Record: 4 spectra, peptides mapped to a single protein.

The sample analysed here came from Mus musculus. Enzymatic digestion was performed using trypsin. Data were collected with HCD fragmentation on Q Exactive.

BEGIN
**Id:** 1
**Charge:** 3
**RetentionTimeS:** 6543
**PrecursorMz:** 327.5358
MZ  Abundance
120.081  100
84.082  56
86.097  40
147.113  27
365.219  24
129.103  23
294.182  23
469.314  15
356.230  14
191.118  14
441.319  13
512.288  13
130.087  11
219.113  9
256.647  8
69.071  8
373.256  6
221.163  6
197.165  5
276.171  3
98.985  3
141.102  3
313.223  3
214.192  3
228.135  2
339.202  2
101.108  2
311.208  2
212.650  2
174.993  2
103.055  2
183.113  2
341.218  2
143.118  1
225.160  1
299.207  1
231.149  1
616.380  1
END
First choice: KIGGIFAFK (firm, 99%)
Identified fragments: [(84.082, "K-NH3 immonium"), (86.097, "L/I immonium"), (101.108, "a1"), (120.081, "F immonium"), (129.103, "y1-H2O"), (130.087, "y1-NH3"), (141.102, "b3-H2O++"), (147.113, "y1"), (183.113, "y3++"), (191.118, "int. FA-CO"), (214.192, "a2"), (219.113, "int. FA"), (225.160, "b2-NH3"), (228.135, "y6+++"), (256.647, "y4++"), (276.171, "y2-H2O"), (294.182, "y2"), (299.207, "b3"), (339.202, "b4-NH3"), (341.218, "int. IGGI"), (356.230, "b4"), (365.219, "y3"), (441.319, "a5"), (469.314, "b5"), (512.288, "y4"), (616.380, "b6")]

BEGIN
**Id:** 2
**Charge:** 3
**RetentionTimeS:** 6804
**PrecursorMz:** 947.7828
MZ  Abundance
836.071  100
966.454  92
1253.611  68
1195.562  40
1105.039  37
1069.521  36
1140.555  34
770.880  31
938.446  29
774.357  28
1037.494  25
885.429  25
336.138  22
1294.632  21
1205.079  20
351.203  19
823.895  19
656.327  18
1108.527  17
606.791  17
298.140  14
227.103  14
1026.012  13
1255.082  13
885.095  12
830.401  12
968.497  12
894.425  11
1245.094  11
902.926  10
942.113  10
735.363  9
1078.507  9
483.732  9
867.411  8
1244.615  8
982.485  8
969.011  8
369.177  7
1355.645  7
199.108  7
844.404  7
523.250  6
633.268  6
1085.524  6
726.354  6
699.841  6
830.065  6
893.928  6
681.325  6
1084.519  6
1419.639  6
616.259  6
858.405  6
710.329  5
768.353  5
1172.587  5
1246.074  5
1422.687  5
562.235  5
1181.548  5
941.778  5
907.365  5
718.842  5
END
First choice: MGFPEAASSFRTHQVSAAPTSSAGDGFK (firm, 99%)
Identified fragments: [(199.108, "int. PT"), (227.103, "int. PE"), (298.140, "int. PEA"), (336.138, "b3"), (351.203, "y3"), (369.177, "int. PEAA"), (483.732, "y10++"), (523.250, "y5"), (562.235, "b5"), (633.268, "b6"), (681.325, "y7"), (710.329, "b13++"), (768.353, "y8"), (774.357, "b14++"), (823.895, "b15++"), (836.071, "y25+++"), (858.405, "b16-H2O++"), (867.411, "b16++"), (885.095, "y26+++"), (885.429, "y26+++ 13C"), (893.928, "b17-H2O++"), (894.425, "b17-H2O++ 13C"), (902.926, "b17++"), (938.446, "b18++"), (941.778, "precursor-H2O+++"), (942.113, "precursor-NH3+++"), (966.454, "y10"), (982.485, "y19++"), (1026.012, "y20++"), (1037.494, "y11"), (1069.521, "y21++"), (1105.039, "y22++"), (1108.527, "y12"), (1140.555, "y23++"), (1181.548, "b11"), (1195.562, "y13"), (1205.079, "y24++"), (1245.094, "y25-NH3++"), (1246.074, "b25++"), (1253.611, "y25++"), (1294.632, "y14"), (1355.645, "y27++"), (1419.639, "b13"), (1422.687, "y15")]

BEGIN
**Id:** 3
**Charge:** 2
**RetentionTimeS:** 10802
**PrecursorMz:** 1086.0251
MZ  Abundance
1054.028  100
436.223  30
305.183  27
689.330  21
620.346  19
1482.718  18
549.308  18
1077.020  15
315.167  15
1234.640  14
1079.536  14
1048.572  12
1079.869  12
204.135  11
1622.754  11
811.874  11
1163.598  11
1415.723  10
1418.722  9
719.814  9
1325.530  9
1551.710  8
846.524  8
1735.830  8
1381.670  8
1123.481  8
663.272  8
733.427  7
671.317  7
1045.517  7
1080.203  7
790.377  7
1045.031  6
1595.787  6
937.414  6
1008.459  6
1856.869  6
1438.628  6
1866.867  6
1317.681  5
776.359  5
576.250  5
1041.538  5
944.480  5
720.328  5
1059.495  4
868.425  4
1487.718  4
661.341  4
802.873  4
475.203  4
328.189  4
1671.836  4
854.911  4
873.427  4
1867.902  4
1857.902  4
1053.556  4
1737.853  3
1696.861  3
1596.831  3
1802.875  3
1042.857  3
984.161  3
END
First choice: KADC(+57.02)TITM(+15.99)ADSDLLALMTGK (firm, 99%)
Identified fragments: [(204.135, "y2"), (305.183, "y3"), (315.167, "b3"), (436.223, "y4"), (475.203, "b4"), (549.308, "y5"), (576.250, "b5"), (620.346, "y6"), (663.272, "b12++"), (671.317, "b6-H2O"), (689.330, "b6"), (719.814, "b13++"), (733.427, "y7"), (776.359, "b14++"), (790.377, "b7"), (802.873, "b15-H2O++"), (811.874, "b15++"), (846.524, "y8"), (868.425, "b16++"), (937.414, "b8"), (1008.459, "b9"), (1048.572, "y10"), (1054.028, "precursor-CH4SO++"), (1077.020, "precursor-H2O++"), (1123.481, "b10"), (1163.598, "y11"), (1234.640, "y12"), (1317.681, "y13-CH4SO"), (1325.530, "b12"), (1381.670, "y13"), (1418.722, "y14-CH4SO"), (1438.628, "b13"), (1482.718, "y14"), (1487.718, "b14-CH4SO"), (1551.710, "b14"), (1595.787, "y15"), (1622.754, "b15"), (1671.836, "b16-CH4SO"), (1696.861, "y16"), (1735.830, "b16"), (1802.875, "b17-CH4SO"), (1856.869, "y17"), (1866.867, "b17")]

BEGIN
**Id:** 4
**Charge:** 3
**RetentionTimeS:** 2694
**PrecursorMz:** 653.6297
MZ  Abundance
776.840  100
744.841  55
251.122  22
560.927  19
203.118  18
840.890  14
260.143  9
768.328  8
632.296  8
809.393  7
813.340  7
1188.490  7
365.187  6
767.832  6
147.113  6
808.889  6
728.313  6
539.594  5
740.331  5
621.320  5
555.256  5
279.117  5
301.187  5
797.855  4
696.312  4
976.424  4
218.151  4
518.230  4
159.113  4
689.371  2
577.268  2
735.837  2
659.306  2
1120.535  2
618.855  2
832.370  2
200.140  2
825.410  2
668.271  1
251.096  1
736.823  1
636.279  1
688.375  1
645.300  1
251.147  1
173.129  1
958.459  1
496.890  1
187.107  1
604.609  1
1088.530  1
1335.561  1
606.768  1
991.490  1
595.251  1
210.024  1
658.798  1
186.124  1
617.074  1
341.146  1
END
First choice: FMKPGGENSRDYPDM(+15.99)AK (firm, 99%)
Identified fragments: [(147.113, "y1"), (200.140, "y2-H2O"), (218.151, "y2"), (251.122, "a2"), (260.143, "int. MK"), (279.117, "b2"), (301.187, "y3-CH4SO"), (341.146, "int. PGGE"), (365.187, "y3"), (518.230, "y14+++"), (560.927, "y15+++"), (577.268, "y5"), (604.609, "y16+++"), (606.768, "y10++"), (632.296, "precursor-CH4SO+++"), (696.312, "y13-CH4SO++"), (728.313, "y13++"), (740.331, "y6"), (744.841, "y14-CH4SO++"), (767.832, "y14-H2O++"), (768.328, "y14-NH3++"), (776.840, "y14++"), (797.855, "b14++"), (808.889, "y15-CH4SO++"), (809.393, "y15-CH4SO++ 13C"), (832.370, "y15-NH3++"), (840.890, "y15++")]

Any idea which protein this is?
Sterol carrier protein 2 (Scp2, P32020).

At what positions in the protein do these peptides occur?
FMKPGGENSRDYPDMAK (24-40), MGFPEAASSFRTHQVSAAPTSSAGDGFK (405-432), KIGGIFAFK (454-462), KADCTITMADSDLLALMTGK (492-511).

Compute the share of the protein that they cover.
They cover 74 of 547 residues (14%).